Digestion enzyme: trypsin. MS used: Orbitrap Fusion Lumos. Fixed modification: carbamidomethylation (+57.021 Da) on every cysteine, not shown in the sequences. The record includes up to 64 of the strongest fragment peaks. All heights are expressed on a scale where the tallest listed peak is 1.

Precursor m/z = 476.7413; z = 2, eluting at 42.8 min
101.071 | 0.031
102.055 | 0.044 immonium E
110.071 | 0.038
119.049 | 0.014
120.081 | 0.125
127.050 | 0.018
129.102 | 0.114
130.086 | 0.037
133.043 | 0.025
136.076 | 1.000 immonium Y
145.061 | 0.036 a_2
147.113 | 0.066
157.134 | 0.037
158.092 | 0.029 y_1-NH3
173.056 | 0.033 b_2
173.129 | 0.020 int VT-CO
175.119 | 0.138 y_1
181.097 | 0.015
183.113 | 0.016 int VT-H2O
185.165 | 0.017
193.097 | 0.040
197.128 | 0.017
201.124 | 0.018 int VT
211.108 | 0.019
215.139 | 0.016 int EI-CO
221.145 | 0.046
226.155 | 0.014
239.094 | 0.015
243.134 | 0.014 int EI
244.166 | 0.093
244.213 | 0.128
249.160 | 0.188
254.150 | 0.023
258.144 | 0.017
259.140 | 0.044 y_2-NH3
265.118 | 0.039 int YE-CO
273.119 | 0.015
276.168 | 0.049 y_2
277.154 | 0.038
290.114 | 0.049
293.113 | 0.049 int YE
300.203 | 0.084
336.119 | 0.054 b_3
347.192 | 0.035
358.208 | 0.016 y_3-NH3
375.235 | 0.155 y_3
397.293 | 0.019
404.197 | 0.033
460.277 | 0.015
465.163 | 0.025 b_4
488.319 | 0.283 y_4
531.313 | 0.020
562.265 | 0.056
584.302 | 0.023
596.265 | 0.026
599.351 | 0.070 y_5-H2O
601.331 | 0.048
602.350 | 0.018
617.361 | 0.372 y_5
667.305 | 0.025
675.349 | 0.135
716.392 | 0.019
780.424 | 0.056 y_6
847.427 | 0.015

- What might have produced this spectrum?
  DGYEIVTR
P(correct): 99%
Could also be: none